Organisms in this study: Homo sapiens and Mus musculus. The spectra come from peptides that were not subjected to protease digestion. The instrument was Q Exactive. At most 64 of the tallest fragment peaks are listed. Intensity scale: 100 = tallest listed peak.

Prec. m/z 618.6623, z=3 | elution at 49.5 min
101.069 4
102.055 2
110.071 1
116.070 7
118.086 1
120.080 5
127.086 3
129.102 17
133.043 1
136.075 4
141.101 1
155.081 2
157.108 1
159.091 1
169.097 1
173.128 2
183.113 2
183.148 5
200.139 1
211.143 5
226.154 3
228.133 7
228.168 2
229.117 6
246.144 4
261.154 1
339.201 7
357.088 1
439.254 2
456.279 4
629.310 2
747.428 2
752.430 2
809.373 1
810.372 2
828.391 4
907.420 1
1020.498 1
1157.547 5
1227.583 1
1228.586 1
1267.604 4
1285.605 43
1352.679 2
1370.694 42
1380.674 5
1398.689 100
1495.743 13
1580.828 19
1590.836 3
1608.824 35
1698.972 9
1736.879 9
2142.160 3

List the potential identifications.
RPSSREDSLEAGLPLQV
Certainty: very high, 99%
Also possible: none close

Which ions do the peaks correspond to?
118.086 y1, 246.144 y2, 456.279 y4, 828.391 b7, 1157.547 b10, 1228.586 b11, 1285.605 b12, 1398.689 b13, 1495.743 b14, 1608.824 b15, 1736.879 b16, 228.133 y2-18, 229.117 y2-17, 439.254 y4-17, 1267.604 b12-18, 1380.674 b13-18, 1370.694 a13, 1580.828 a15, 183.148 int LP-28, 211.143 int LP, 339.201 int PLQ, 102.055 E immonium

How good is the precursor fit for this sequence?
The m/z calculates to 618.6620, so the error is +0.4 ppm.